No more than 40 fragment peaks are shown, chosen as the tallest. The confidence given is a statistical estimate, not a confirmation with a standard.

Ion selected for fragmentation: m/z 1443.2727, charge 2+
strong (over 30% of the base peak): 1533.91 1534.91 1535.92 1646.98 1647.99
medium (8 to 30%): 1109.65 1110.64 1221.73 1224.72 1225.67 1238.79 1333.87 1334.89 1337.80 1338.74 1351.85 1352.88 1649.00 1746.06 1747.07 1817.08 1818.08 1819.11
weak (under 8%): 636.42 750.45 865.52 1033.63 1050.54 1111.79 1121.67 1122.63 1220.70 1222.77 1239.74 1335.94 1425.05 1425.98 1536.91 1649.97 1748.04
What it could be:
* QILGQLDGGSVAVLPVIDSTNQYLLDR at M+1: moderate
* QILGQLDGGSVAVLPVIDSTN[+0.9840]QYLLDR: very weak
Taxon: Escherichia coli | Neutral mass: 2884.531 Da (M+1 peak)
Matched peaks (top candidate): 636.42 -> b6-NH3; 750.45 -> b7-H2O; 865.52 -> b9-NH3; 1109.65 -> y9; 1121.67 -> b12-H2O; 1122.63 -> b12-NH3; 1220.70 -> b13-H2O; 1221.73 -> b13-NH3; 1222.77 -> b13-NH3 isotope; 1224.72 -> y10; 1225.67 -> y10 isotope; 1238.79 -> b13; 1239.74 -> b13 isotope; 1333.87 -> b14-H2O; 1334.89 -> b14-NH3; 1335.94 -> b14-NH3 isotope; 1337.80 -> y11; 1338.74 -> y11 isotope; 1351.85 -> b14; 1352.88 -> b14 isotope; 1533.91 -> y13; 1534.91 -> y13 isotope; 1646.98 -> y14; 1647.99 -> y14 isotope; 1746.06 -> y15; 1747.07 -> y15 isotope; 1817.08 -> y16; 1818.08 -> y16 isotope

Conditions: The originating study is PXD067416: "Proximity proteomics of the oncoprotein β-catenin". The sample was obtained from Homo sapiens. Sample conditions: strain: HEK293T; material: cells, streptavidin pull-down of biotinylated proteins; genotype: BioID-CTNNB1 fusion, transient; treatment: biotin; dose: 50 µM biotin; time: 18 h biotin labelling; medium: DMEM with 10% fetal bovine serum. Digestion was done with trypsin. The instrument was LTQ Orbitrap Velos, and the fragmentation method was CID. Fragment masses are of low resolution, good to about 0.5 m/z.